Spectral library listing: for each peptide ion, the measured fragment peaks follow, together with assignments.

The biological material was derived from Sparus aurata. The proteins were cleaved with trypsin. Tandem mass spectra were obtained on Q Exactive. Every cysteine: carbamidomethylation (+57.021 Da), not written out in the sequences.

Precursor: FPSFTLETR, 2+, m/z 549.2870
84.045: 12 imm(E-H2O)
84.081: 12
86.097: 100 imm(L/I)
87.056: 5
88.040: 4
101.071: 9
102.055: 8 imm(E)
104.053: 3
110.071: 21
120.081: 43 imm(F)
129.102: 13
130.086: 6
136.075: 23
141.065: 3
143.117: 2
147.112: 10
157.097: 5 internal PS-CO
159.076: 16
159.091: 4
159.112: 7
167.081: 3 internal PS-H2O
173.128: 6
175.118: 12 y1
185.091: 7 internal PS
187.071: 6
187.143: 3 internal TL-CO
197.128: 3 internal TL-H2O
201.123: 4
207.112: 2
215.138: 6 internal TL
217.133: 6 a2
226.118: 2
229.118: 3
233.128: 11
243.133: 3 internal LE
245.127: 5 b2
256.091: 2
258.144: 6
260.196: 2
261.122: 7
266.160: 3
272.171: 4
276.166: 6 y2
284.171: 5
288.202: 3
314.149: 3 b3-H2O
332.159: 3 b3
405.208: 3 y3
446.202: 2
475.749: 8 y8(2+)
499.297: 7
518.293: 3 y4
583.354: 3
619.339: 8 y5
691.374: 7
710.290: 4
724.336: 7
755.437: 2
766.406: 9 y6
837.423: 6
853.437: 18 y7
950.489: 4 y8
971.562: 2
1000.484: 3
Confidence: 0.99

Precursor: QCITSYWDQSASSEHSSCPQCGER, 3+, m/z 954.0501
196.456: 15
243.089: 25
244.073: 16
246.125: 12
255.106: 20
271.084: 32 b2-H2O
272.068: 71 b2-NH3
272.121: 23
289.095: 86 b2
294.142: 19
305.179: 32
311.169: 18
357.155: 24
361.180: 20 y3
384.167: 16 b3-H2O
385.151: 44 b3-NH3
402.177: 29 b3
403.161: 15
404.246: 23
468.187: 25
486.199: 61 b4-NH3
521.208: 21 y4
537.208: 33
550.229: 25
551.314: 20
555.218: 23
609.237: 15 y10(2+)
609.740: 16 y10(2+) 13C
714.397: 20
735.307: 14 b6-H2O
746.320: 94 y6
761.290: 22
785.807: 13
796.307: 14 y14(2+)
838.442: 15
839.824: 20 y15(2+)
889.513: 26
895.344: 35 y16-NH3(2+)
903.856: 32 y16(2+)
906.344: 29 y7
921.454: 19
942.369: 21
948.042: 57 p-H2O(3+)
961.365: 65 y17(2+)
993.382: 61 y8
1045.394: 13 y18-H2O(2+)
1054.409: 53 b8
1054.908: 100
1080.412: 80 y9
1135.939: 55 y19(2+)
1179.451: 35 y20(2+)
1179.957: 81 y20(2+) 13C
1217.473: 50 y10
1221.464: 24 y21-NH3(2+)
1229.981: 68 y21(2+)
1231.462: 36
1250.534: 22
1286.518: 46 y22(2+)
1346.505: 16 y11
1433.543: 31 y12
1520.552: 32
1591.611: 17 y14
1678.627: 23 y15
1768.089: 13
Confidence: 0.99